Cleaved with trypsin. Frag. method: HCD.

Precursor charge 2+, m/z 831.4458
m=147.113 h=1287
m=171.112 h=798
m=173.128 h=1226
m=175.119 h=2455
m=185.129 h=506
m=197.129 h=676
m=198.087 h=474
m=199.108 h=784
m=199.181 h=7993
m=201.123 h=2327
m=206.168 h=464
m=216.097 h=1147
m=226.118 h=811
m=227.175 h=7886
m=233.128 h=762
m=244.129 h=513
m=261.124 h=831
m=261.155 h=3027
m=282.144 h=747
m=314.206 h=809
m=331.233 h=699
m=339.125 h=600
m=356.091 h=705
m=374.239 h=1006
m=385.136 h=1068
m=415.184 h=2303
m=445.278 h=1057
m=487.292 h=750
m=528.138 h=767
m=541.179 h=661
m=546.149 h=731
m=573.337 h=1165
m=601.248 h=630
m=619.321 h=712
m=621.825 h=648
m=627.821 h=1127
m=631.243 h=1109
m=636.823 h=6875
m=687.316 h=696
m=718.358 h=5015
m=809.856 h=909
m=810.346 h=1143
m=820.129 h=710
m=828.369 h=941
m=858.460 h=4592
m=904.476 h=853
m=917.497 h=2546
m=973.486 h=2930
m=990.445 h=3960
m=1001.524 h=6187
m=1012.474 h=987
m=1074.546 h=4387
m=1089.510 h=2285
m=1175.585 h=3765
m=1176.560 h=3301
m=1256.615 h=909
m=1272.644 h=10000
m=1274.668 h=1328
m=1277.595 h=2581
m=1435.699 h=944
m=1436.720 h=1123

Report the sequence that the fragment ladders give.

The precursor, m/z 831.4458 with charge state 2+, has neutral mass 1660.877 Da.

y-ion ladder, read starting at the C-terminus, from H2O plus a proton (19.018):
y1 147.113: +128.095 = K
y2 261.155: +114.042 = N
y3 374.239: +113.084 = L/I
y4 445.278: +71.039 = A
y5 573.337: +128.059 = Q
y? 858.460: +285.123 = residues not identified by this step
y? 973.486: +115.026 = a mass that would fit D
y? 1074.546: +101.060 = T
y? 1175.585: +101.039 = T
y? 1272.644: +97.059 = P
y? 1435.699: +163.055 = Y
MH+ exceeds the last y ion by 226.19, corresponding to a mass that would fit L/I + L/I

b ions: N-terminus first, starting mass one proton (1.007):
b2 227.175: +226.168 = a mass that would fit L/I + L/I
b4 487.292: +260.117 = perhaps L/I + M(+15.99), or P + Y (order unknown)

These singly charged ions give only part of the sequence: [226.168 Da]YPTT[115.026 Da][285.123 Da]QALNK. L = Leu or Ile.

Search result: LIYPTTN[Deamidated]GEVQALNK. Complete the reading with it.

- LI: calculated 226.168, observed 226.168
- N[Deamidated]: calculated 115.027, observed 115.026
- GEV: calculated 285.132, observed 285.123
Peptide mass: 1660.867 Da (calculated).

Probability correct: 0.90
Matched peaks:
  1272.644 y12
  199.181 a2
  227.175 b2
  636.823 y12^2
  718.358 y13^2
  858.460 y8
  1074.546 y10
  1175.585 y11
  261.155 y2
  973.486 y9
  415.184 int(PTTN[Deamidated])
  147.113 y1
  573.337 y5
  627.821 y12-18^2
  445.278 y4
  374.239 y3
  1435.699 y13
  261.124 int(YP)
  171.112 int(PT-28)
  199.108 int(PT)
  233.128 int(YP-28)
  487.292 b4
  601.248 int(PTTN[Deamidated]GE)
  244.129 y2-17
  185.129 int(AL)